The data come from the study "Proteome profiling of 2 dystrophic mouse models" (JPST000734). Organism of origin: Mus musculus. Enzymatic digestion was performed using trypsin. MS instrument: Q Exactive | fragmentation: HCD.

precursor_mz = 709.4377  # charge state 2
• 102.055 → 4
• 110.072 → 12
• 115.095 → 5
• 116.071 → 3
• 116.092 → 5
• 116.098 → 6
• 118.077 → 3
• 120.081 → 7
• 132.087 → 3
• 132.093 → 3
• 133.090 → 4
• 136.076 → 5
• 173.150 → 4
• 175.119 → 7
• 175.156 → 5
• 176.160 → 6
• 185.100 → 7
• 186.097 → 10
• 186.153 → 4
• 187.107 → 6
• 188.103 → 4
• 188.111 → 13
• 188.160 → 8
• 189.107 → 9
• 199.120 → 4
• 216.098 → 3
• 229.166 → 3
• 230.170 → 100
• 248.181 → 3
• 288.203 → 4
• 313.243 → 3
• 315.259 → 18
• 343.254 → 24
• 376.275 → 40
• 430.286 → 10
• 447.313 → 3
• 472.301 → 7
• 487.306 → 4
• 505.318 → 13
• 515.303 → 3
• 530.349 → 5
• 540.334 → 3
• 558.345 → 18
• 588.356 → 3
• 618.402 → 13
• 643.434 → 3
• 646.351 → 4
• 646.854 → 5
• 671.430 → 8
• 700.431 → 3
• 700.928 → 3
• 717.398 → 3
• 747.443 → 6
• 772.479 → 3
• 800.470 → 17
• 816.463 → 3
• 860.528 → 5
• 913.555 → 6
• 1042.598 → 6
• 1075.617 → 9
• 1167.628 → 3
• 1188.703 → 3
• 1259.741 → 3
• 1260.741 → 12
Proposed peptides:
1. (tmt)-LSQLELEK(tmt) 99%
Modified residues: a TMT 6/10/11-plex tag on the N-terminus and a TMT 6/10/11-plex tag on K8; Chemical formula: C58[13C]8H114N12[15N]2O19; Matched intensity: 61%; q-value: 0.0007; Protein match: Protein Daple (Ccdc88c, Q6VGS5); Precursor neutral mass: 1416.861 Da
Peak labels:
cleaved tag 230.170
y1 376.275
b1 343.254
a1 315.259
b3 558.345
b5 800.470
y2 505.318
y3 618.402
b2 430.286
y7 1075.617
b4 671.430
y4 747.443
b7 1042.598
b6 913.555
y5 860.528
a3 530.349
y2-H2O 487.306
immonium E 102.055
a5 772.479
b3-H2O 540.334
precursor-NH3(2+) 700.928
a4 643.434
precursor-H2O(2+) 700.431